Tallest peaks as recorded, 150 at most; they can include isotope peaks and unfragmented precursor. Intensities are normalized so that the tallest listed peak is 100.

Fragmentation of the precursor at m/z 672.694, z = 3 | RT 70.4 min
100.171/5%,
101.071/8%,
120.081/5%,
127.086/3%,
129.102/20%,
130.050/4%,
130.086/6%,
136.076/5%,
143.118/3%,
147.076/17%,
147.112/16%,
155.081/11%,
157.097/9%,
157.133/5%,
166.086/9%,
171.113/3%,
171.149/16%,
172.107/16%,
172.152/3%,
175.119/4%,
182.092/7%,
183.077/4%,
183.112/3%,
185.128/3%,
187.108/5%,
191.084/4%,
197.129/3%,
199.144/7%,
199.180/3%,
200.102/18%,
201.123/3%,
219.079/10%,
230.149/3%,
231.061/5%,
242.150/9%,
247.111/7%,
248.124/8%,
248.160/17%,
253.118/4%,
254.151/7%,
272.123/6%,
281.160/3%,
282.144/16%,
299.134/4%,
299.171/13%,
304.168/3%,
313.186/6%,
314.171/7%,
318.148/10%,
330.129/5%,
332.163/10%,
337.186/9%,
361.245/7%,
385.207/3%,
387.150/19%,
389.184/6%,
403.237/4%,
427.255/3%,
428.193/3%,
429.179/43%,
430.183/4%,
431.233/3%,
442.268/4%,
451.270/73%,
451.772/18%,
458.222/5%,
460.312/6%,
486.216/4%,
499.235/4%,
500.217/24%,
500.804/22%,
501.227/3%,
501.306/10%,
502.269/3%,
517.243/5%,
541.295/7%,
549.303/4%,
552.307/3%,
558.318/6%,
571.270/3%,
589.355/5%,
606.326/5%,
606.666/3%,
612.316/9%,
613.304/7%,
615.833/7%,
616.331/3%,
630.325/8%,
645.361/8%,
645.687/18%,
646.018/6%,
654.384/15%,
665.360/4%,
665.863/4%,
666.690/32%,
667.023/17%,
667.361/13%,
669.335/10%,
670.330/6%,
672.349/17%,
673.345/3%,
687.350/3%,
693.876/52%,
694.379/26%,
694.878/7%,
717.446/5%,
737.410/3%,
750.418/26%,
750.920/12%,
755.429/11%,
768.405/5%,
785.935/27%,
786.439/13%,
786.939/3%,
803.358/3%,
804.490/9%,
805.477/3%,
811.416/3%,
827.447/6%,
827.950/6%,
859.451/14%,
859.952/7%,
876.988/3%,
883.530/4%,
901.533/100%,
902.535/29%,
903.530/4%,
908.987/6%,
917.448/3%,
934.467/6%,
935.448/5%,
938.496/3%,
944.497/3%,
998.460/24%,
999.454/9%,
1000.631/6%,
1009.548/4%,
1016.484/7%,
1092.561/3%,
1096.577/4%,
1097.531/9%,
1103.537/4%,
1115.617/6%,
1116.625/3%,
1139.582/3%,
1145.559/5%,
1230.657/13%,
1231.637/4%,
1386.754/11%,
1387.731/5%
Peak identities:
901.533,y8
451.270,y8^2
693.876,y13^2
429.179,b4-17
666.690,p-18^3
902.535,y8 isotope
785.935,y15^2
750.418,y14^2
694.379,y13^2 isotope
998.460,b10-18
500.217,b5-17
500.804,y9^2
129.102,y1-18
387.150,GVDD internal
200.102,b2
451.772,y8^2 isotope
248.160,y2
667.023,p-18^3 isotope
282.144,b3-17
147.112,y1
172.107,a2
654.384,PSKEVL internal
859.451,y16^2
786.439,y15^2 isotope
667.361,p-18^3 2nd isotope
1230.657,y11
299.171,b3
750.920,y14^2 isotope
1386.754,y13
332.163,M[Oxidation]AI internal
669.335,b7-18
219.079,M[Oxidation]A internal
318.148,AVM[Oxidation] internal
501.306,y9^2 isotope
612.316,b6-18
157.097,GV internal
1097.531,b11-18
242.150,AIG internal
101.071,a1
630.325,b6
541.295,PSKEV internal
615.833,y11^2
182.092,b2-18
859.952,y16^2 isotope
694.878,y13^2 2nd isotope
361.245,y3
247.111,VM[Oxidation] internal
613.304,b6-17
558.318,y10^2
272.123,GVD internal
460.312,y4
389.184,AVM[Oxidation]A internal
908.987,y17^2
313.186,PSK internal
130.086,y1-17
606.326,y17^3
768.405,b8-18
589.355,y5
717.446,y6
517.243,b5
157.133,AI-28 internal
330.129,VDD internal
231.061,DD internal
430.183,b4-17 isotope
191.084,M[Oxidation]A-28 internal
183.077,b2-17
442.268,y8-18^2
883.530,y8-18
499.235,b5-18
665.360,y12^2
903.530,y8 2nd isotope
665.863,y12^2 isotope
185.128,AI internal
876.988,y17-64^2
431.233,VM[Oxidation]AI internal
143.118,AV-28 internal
385.207,IGVD internal
171.113,AV internal
687.350,b7
230.149,y2-18
606.666,y17^3 isotope
616.331,y11^2 isotope
786.939,y15^2 2nd isotope
197.129,VP internal
428.193,b4-18
281.160,b3-18
Best match: QAVM[Oxidation]AIGVDDVPSKEVLTK, 99%
Modified residues: oxidation on M4
Theoretical neutral mass: 2015.0609 Da
Matched intensity: 75%
Protein match: D-3-phosphoglycerate dehydrogenase (AXG93_1333s1150, A0A176WQX5)
Taxon: Marchantia polymorpha
Order taken from the database: Q1-A2, P12-S13

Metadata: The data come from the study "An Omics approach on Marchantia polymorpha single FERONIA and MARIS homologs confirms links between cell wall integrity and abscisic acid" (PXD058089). Material from Marchantia polymorpha was analysed. Digestion was done with trypsin. The mass spectrometer used was Q Exactive Plus, with HCD as the fragmentation method.